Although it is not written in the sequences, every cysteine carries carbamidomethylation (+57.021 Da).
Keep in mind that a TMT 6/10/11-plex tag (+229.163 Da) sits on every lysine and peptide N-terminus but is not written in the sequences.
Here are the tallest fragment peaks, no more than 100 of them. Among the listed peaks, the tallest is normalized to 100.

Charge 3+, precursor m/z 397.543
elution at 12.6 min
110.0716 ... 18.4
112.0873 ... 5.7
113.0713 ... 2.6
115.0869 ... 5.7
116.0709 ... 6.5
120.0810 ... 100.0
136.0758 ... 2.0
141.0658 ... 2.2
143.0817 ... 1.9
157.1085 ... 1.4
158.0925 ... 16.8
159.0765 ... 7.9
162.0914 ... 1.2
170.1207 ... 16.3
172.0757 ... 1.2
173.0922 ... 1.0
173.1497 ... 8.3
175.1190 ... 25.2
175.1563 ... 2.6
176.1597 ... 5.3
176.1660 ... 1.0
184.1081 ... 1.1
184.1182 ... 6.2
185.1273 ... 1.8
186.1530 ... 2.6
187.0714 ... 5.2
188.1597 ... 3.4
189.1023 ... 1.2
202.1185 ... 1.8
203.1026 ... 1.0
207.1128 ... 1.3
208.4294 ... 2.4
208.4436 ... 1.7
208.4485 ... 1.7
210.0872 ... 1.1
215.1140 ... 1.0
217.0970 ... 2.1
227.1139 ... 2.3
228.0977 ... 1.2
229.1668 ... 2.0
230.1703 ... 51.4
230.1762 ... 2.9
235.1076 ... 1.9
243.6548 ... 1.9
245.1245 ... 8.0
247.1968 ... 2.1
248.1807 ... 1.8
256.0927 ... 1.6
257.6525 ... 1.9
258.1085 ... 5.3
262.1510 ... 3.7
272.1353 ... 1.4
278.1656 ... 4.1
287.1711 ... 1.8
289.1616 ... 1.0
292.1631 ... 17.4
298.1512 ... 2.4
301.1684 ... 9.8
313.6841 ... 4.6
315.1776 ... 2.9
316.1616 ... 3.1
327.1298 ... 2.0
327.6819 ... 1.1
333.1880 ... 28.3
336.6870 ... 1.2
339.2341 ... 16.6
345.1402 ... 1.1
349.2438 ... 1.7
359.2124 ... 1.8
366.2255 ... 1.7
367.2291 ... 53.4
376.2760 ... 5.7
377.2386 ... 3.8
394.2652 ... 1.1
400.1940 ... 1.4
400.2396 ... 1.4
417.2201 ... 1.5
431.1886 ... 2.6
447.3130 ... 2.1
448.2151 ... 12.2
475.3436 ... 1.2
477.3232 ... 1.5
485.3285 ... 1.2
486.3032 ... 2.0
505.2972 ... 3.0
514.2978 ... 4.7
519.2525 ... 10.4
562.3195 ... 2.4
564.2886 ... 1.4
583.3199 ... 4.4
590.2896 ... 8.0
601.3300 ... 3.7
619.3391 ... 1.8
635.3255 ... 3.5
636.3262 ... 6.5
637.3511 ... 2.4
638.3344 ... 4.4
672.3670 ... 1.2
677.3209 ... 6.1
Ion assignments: 175.1190 y1 | 262.1510 y2 | 333.1880 y3 | 448.2151 y4 | 519.2525 y5 | 590.2896 y6 | 677.3209 y7 | 367.2291 b1 | 184.1182 b1 2+ | 514.2978 b2 | 257.6525 b2 2+ | 601.3300 b3 | 301.1684 b3 2+ | 672.3670 b4 | 336.6870 b4 2+ | 157.1085 y1-H2O | 158.0925 y1-NH3 | 245.1245 y2-NH3 | 315.1776 y3-H2O | 316.1616 y3-NH3 | 431.1886 y4-NH3 | 583.3199 b3-H2O | 292.1631 b3-H2O 2+ | 327.6819 b4-H2O 2+ | 339.2341 a1 | 486.3032 a2 | 115.0869 int. AA-CO | 141.0658 int. SA-H2O | 143.0817 int. AA | 159.0765 int. SA | 187.0714 int. AD | 207.1128 int. FS-CO | 217.0970 int. FS-H2O | 235.1076 int. FS | 258.1085 int. AAD | 345.1402 int. SAAD | 110.0716 H immonium | 112.0873 R-NH3 immonium | 120.0810 F immonium | 230.1703 cleaved tag
ID: HFSAADASR
Assignment confidence: confident, 99%
Chemical formula: C48[13C]4H80N15[15N]O16
Theoretical neutral mass: 1189.6043 Da
Intensity explained: 75%
Bonds covered: 8 of 8
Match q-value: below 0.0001
From protein: Ubiquitin-like protein 4A (UBL4A, P11441)
Taxon: Homo sapiens
Residues whose order the peaks leave open: none

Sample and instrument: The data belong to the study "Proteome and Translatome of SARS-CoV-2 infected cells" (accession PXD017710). Organism(s): Homo sapiens. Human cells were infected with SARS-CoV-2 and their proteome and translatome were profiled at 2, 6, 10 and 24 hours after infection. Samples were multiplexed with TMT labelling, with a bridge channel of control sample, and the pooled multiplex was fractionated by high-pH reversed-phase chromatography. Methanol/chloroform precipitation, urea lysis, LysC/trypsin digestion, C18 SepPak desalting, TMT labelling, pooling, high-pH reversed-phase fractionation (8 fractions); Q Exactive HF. Recorded for this sample: run type: fraction series; material: cells; fraction: 7. The enzyme used for digestion was trypsin. The instrument in this experiment was Q Exactive HF; ions were fragmented by HCD.